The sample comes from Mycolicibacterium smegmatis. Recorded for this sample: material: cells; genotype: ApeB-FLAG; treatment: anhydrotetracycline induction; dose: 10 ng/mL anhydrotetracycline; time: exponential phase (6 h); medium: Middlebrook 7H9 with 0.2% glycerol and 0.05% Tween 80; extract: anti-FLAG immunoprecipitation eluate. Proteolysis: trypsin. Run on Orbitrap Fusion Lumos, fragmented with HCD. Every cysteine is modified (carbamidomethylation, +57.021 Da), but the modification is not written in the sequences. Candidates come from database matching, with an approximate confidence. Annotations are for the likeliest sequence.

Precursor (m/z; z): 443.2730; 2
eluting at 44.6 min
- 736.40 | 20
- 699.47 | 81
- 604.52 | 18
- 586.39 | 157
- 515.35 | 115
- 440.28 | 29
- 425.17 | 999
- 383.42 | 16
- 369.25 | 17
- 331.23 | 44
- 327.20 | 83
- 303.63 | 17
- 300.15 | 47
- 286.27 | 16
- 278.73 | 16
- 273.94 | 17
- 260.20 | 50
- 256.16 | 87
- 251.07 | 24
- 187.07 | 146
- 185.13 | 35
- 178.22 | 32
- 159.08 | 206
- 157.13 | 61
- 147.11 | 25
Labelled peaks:
- y1, 147.11
- a2, 159.08
- b2, 187.07
- ALA internal, 256.16
- y2, 260.20
- b3, 300.15
- ALAA internal, 327.20
- y3, 331.23
- LAAL internal, 369.25
- y5, 515.35
- y6, 586.39
- y7, 699.47
Assignment: DALAALAIK
How sure: confident, 99%
Molecular formula: C40H72N10O12
Calculated monoisotopic mass: 884.5331 Da
Error: -1.9 ppm
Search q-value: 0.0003
Source protein: Uncharacterized protein (MSMEI_1229, I7F7Z3)
Order taken from the database: D1-A2, A5-L6